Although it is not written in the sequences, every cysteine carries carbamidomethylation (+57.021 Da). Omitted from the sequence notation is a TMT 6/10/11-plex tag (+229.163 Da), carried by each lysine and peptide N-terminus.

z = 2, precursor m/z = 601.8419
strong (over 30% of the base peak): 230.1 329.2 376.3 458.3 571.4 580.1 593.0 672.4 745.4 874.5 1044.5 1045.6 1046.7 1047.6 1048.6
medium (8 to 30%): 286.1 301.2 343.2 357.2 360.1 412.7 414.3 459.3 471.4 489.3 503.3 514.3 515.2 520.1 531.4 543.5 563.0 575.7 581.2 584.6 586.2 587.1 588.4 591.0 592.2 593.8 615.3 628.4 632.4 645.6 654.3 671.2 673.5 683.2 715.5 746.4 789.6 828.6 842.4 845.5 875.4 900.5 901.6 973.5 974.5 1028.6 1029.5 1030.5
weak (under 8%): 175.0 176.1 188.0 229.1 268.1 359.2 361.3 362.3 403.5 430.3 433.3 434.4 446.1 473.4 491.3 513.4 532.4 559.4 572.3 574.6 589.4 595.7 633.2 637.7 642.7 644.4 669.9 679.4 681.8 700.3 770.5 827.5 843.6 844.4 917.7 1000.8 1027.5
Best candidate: VELTPMQR
Certainty: firm, 99%
Other candidates: n/a
Chemical formula: C49[13C]4H92N13[15N]O15S; Explained intensity: 38%; Cleavages seen: 6 of 7; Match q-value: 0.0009; Species: Homo sapiens; Residues the ladder does not order: P5-M6
Assigned peaks: 672.4 b4, 593.0 p-H2O++, 874.5 y7, 458.3 b2, 745.4 y6, 571.4 b3, 329.2 b1, 531.4 y4, 673.5 b4 iso1, 1028.6 b7, 875.4 y7 iso1, 746.4 y6 iso1, 900.5 b6, 632.4 y5, 459.3 b2 iso1, 1029.5 b7 iso1, 654.3 b4-H2O, 901.6 b6 iso1, 615.3 y5-NH3, 286.1 y2-NH3, 633.2 y5 iso1, 430.3 a2, 572.3 b3 iso1, 532.4 y4 iso1

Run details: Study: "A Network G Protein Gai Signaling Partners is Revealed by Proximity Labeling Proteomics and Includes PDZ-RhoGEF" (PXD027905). Taxon: Homo sapiens. Digest: trypsin. These are CID spectra acquired on Orbitrap Fusion. Low-resolution MS/MS; allow 0.5 m/z on fragment masses.